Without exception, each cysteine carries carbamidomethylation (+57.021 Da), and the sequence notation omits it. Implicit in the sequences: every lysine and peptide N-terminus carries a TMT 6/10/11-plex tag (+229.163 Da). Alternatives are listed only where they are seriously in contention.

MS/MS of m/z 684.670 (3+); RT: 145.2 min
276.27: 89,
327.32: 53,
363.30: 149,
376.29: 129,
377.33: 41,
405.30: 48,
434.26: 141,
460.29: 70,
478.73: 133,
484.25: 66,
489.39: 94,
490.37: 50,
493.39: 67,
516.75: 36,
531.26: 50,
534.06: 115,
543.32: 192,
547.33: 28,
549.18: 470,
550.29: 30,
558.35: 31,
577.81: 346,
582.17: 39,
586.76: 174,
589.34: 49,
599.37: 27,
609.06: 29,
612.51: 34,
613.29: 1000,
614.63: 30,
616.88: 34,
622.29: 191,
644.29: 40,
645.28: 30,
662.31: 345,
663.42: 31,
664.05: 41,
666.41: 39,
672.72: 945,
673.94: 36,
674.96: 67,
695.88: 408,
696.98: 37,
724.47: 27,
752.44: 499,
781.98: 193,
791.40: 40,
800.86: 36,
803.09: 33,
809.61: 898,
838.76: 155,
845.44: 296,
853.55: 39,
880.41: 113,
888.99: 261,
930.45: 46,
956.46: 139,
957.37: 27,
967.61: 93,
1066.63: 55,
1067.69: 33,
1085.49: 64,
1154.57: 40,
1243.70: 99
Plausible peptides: {"MIDYGFESAFLDASTR": "near certain"}
PTMs: only the fixed ones
Formula: C89[13C]4H139N20[15N]O29S
Theoretical neutral mass: 2050.9873 Da
Intensity explained: 69%
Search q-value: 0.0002
Organism: Paratrimastix pyriformis
Neutral mass: 2050.988 Da
Interpreted peaks: 276.27 [y2]; 363.30 [y3]; 434.26 [y4]; 662.31 [y6]; 880.41 [y8]; 967.61 [y9]; 484.25 [y9++]; 589.34 [b3]; 956.46 [b6]; 478.73 [b6++]; 1085.49 [b7]; 543.32 [b7++]; 586.76 [b8++]; 695.88 [b10++]; 845.44 [b13++]; 888.99 [b14++]; 531.26 [y5-H2O]; 1154.57 [b8-H2O]; 577.81 [b8-H2O++]; 549.18 [y5 or y10++]; 613.29 [b9-H2O++ or y11-H2O++]; 622.29 [y11++ or b9++]; 752.44 [b4 or b11++]; 809.61 [y7 or b5]; 1243.70 [y11 or b9]; 663.42 [y6 iso1]; 957.37 [b6 iso1]

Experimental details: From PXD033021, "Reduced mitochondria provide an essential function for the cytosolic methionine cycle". This sample is of Paratrimastix pyriformis origin. The sample: material: cells; tmt channels: differential centrifugation subcellular fractions (LOPIT). Proteolytic enzyme: trypsin. Setup: Orbitrap Fusion, CID. Low-resolution MS/MS; allow 0.5 m/z on fragment masses.